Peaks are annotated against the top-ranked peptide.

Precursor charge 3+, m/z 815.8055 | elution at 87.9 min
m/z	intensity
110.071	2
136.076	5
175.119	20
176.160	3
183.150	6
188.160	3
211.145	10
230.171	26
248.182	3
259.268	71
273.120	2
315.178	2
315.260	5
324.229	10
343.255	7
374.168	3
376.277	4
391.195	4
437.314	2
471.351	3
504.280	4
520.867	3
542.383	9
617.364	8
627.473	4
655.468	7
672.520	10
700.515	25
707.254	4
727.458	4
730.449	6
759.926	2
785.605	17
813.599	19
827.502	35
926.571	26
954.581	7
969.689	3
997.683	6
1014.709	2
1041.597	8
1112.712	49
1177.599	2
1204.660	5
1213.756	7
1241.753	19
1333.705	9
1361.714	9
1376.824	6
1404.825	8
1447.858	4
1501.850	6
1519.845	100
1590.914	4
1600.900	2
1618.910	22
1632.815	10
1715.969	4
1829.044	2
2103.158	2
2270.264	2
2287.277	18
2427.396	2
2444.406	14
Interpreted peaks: 175.119 -> y_1 +R, 391.195 -> y_3 +TD, 504.280 -> y_4 +I, 617.364 -> y_5 +L, 730.449 -> y_6 +L, 827.502 -> y_7 +P, 926.571 -> y_8 +V, 1041.597 -> y_9 +D, 1204.660 -> y_10 +Y, 1333.705 -> y_11 +E, 1632.815 -> y_14 +PSD, 2103.158 -> y_16 +K[TMT6plex]L, 343.255 -> b_1 +[TMT6plex]-L, 700.515 -> b_2 +K[TMT6plex], 813.599 -> b_3 +L, 997.683 -> b_5 +PS, 1112.712 -> b_6 +D, 1241.753 -> b_7 +E, 1404.825 -> b_8 +Y, 1519.845 -> b_9 +D, 1618.910 -> b_10 +V, 1715.969 -> b_11 +P, 1829.044 -> b_12 +L, 273.120 -> y_2-NH3, 374.168 -> y_3-NH3, 1600.900 -> b_10-H2O, 315.260 -> a_1, 672.520 -> a_2, 785.605 -> a_3, 969.689 -> a_5, 1213.756 -> a_7, 1376.824 -> a_8, 1590.914 -> a_10, 183.150 -> LP-CO internal, 211.145 -> LP internal, 324.229 -> PLL internal, 437.314 -> PLLI internal, 471.351 -> K[TMT6plex]L internal, 707.254 -> PSDEYD internal, 136.076 -> Imm-Y, 230.171 -> whole tag
Leading candidate: [TMT6plex]-LK[TMT6plex]LPSDEYDVPLLITDR
Confidence in the match: 99%
Calculated mass: 2444.3932 Da
Precursor mass error: +0.6 ppm
Matched intensity: 74%
Cleavages seen: 14 of 16
From protein: Laccase (cotA, P07788)
Protein's organism: Bacillus subtilis
Residues whose order the peaks leave open: P4-S5, T15-D16

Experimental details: This sample is of Bacillus subtilis PY79 origin. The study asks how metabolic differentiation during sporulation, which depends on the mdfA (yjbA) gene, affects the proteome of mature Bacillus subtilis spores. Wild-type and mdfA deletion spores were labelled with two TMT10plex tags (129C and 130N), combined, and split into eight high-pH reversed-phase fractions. Sample details: strain: PY79; material: mature spores; extract: high pH reversed-phase peptide fraction; fraction: 5. The proteins had been digested by trypsin. Source instrument: Orbitrap Fusion.